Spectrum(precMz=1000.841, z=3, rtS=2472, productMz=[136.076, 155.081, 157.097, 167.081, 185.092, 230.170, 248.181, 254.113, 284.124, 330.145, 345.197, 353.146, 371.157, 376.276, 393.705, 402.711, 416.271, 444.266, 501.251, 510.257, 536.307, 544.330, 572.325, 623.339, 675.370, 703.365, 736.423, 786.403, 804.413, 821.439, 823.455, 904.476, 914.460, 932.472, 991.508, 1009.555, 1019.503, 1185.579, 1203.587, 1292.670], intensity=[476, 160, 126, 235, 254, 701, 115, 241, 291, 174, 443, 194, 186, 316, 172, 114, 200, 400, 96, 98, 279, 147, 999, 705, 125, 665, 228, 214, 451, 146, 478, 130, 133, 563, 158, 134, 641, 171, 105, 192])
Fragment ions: 136.076 is imm(Y) | 155.081 is int(PG) | 157.097 is int(SP-28) | 167.081 is int(SP-18) | 185.092 is int(SP) | 230.170 is intact tag | 284.124 is int(PGE) | 345.197 is b1 | 371.157 is int(SPGE) | 376.276 is y1 | 416.271 is a2 | 444.266 is b2 | 536.307 is y2 | 544.330 is a3 | 572.325 is b3 | 623.339 is y3 | 675.370 is a4 | 703.365 is b4 | 736.423 is y4 | 786.403 is b5-18 | 804.413 is b5 | 823.455 is y5 | 904.476 is a6 | 914.460 is b6-18 | 932.472 is b6 | 991.508 is y17^2 | 1009.555 is y7 | 1019.503 is b7 | 1185.579 is b9-18 | 1203.587 is b9 | 1292.670 is y10
Suggested sequence: (tmt)-DVQMTQSPSYLAASPGESVSISC(cam)K(tmt) (confidence 0.99)
Calculated mass: 2999.4986 Da; Precursor neutral mass: 2999.501 Da; Order not fixed by the main ion series: P8-S9, Y10-S14, P15-E17, S18-V19

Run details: The material is from Rattus norvegicus. Sample details: material: whole brain. The sample was digested using trypsin. How were the spectra acquired? On Orbitrap Fusion, using HCD.